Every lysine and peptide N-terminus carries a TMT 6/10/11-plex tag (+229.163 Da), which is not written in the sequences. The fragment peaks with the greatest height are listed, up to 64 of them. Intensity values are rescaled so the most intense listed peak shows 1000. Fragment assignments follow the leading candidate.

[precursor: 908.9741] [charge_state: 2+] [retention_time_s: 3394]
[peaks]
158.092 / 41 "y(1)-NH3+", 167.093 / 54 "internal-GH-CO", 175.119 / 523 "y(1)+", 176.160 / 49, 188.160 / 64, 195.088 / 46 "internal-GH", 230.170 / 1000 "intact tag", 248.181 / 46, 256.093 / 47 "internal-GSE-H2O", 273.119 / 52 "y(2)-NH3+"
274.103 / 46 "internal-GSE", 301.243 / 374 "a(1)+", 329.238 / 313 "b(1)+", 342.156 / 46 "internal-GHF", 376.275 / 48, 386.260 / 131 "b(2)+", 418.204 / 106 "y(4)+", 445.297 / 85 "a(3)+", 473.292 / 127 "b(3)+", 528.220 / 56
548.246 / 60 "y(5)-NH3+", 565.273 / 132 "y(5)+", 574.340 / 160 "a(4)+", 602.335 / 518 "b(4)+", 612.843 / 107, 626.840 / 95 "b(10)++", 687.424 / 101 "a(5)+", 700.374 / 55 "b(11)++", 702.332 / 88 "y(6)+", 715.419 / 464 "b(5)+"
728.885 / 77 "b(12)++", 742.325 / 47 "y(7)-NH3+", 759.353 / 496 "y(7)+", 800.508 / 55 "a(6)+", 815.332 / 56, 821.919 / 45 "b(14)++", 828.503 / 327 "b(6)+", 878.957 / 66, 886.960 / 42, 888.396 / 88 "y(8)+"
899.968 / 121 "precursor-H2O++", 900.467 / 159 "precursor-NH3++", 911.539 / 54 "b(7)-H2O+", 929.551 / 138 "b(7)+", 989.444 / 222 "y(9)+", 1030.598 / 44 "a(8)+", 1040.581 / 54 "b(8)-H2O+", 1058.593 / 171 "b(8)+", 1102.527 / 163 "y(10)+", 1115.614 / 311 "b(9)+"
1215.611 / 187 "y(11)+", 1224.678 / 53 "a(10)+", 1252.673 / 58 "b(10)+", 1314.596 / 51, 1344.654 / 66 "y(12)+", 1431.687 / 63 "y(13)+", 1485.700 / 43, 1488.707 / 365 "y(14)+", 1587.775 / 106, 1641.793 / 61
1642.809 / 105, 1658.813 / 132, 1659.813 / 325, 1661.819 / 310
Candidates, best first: {"VGSELITEGHFGADR": "99%"}
PTMs: only the fixed ones; Molecular formula: C76[13C]4H126N21[15N]O26; Theoretical neutral mass: 1815.9318 Da; Precursor mass error: +1.0 ppm; Source protein: Spectrin beta chain (beta-Spec, Q00963); Protein positions: 697-711; Protein's organism: Drosophila melanogaster; Precursor neutral mass: 1815.934 Da

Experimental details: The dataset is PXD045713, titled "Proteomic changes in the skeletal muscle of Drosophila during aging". The sample derives from Drosophila melanogaster. Sample details: run type: fraction series; strain: w1118; material: thorax (skeletal muscle), male; mixed conditions: age 1 week and 8 weeks; fraction: 13. Proteolysis was carried out with trypsin. The spectra come from Orbitrap Fusion, and fragmentation was by HCD.